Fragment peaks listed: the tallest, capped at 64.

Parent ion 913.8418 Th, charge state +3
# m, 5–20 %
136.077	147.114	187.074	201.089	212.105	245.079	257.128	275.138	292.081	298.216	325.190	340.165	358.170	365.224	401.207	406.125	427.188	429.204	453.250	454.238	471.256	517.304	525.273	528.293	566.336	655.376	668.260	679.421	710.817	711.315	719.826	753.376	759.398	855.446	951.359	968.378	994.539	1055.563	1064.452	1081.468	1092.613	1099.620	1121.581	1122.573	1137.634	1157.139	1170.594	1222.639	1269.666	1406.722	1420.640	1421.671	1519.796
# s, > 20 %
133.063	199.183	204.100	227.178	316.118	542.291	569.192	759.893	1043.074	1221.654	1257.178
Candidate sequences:
1. LIAEDLPNLQLLHVN(+0.98)GGALTQYFAK | 0.99
Mods: deamidation on N15; Molecular formula: C126H199N31O37; Mass error: +14.3 ppm; Bond coverage: 14 of 24; Taxon: Carnobacterium divergens; Neutral mass: 2738.504 Da
Assigned peaks: y_1 147.114, y_3 365.224, y_4 528.293, y_10 1055.563, y_11 1170.594, y_12 1269.666, y_13 1406.722, y_14 1519.796, y_18(2+) 994.539, y_19(2+) 1043.074, y_20(2+) 1099.620, y_21(2+) 1157.139, y_22(2+) 1221.654, y_23(2+) 1257.178, b_2 227.178, b_3 298.216, b_5 542.291, b_6 655.376, a_2 199.183, int. AE 201.089, int. PN 212.105, int. ED 245.079, int. AED 316.118, int. LPN 325.190, int. IAED 429.204, int. PNLQ 453.250, int. PNLQL 566.336, int. PNLQLL 679.421, imm Y 136.077

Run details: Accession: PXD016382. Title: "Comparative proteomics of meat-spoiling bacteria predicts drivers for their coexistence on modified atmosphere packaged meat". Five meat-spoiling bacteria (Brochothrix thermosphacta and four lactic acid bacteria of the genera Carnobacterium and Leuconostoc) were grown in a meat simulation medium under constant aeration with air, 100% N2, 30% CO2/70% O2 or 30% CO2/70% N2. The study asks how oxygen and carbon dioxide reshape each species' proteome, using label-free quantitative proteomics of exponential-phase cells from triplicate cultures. The peptides come from proteins digested with trypsin. Mass spectrometer Q Exactive HF-X, fragmentation HCD.